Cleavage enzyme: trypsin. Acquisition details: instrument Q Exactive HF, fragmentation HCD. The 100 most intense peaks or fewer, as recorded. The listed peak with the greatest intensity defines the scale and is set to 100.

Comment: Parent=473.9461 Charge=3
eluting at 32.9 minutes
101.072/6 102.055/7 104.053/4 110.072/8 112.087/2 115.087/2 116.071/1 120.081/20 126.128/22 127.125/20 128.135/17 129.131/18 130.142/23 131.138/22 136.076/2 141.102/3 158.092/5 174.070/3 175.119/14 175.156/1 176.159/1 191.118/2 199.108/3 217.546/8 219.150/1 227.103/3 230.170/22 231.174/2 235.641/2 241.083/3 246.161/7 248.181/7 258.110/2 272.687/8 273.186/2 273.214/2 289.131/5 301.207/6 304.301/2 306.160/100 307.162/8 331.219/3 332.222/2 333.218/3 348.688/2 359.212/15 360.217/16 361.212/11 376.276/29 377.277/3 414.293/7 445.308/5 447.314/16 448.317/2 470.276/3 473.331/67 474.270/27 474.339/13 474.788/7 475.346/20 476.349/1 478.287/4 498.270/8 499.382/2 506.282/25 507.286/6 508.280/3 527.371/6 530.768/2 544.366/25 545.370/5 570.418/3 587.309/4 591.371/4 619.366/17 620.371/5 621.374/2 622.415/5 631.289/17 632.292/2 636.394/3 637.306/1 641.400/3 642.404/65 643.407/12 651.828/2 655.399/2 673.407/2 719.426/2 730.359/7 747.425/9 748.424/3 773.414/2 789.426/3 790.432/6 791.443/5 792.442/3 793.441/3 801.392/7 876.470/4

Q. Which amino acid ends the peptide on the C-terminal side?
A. Lysine, i.e. K.

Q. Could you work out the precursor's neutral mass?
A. 1418.816 Da, i.e. (m/z − 1.00728) × 3.

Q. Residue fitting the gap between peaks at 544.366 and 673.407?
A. With a residue mass of 129.043, glutamate (E) matches the gap of 129.041.

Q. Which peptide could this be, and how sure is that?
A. (tmt)-EFIQEPAK(tmt), probability 0.99

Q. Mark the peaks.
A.
101.072: Imm-Q
102.055: Imm-E
120.081: Imm-F
126.128: reporter ion
127.125: reporter ion
128.135: reporter ion
129.131: reporter ion
130.142: reporter ion
131.138: reporter ion
230.170: tag ion
231.174: tag ion isotope
272.687: y3^2+
273.186: y3^2+ isotope
331.219: a1
359.212: b1
376.276: y1
377.277: y1 isotope
447.314: y2
448.317: y2 isotope
478.287: a2
506.282: b2
507.286: b2 isotope
544.366: y3
545.370: y3 isotope
591.371: a3
619.366: b3
620.371: b3 isotope
621.374: b3 2nd isotope
655.399: y4-H2O
673.407: y4
719.426: a4
747.425: b4
748.424: b4 isotope
876.470: b5
Likely interfering peptide: (tmt)-DGGGDVAFVK(tmt) [z=3] - y2 475.346, y3 622.415, b5 631.289, b6 730.359, b7 801.392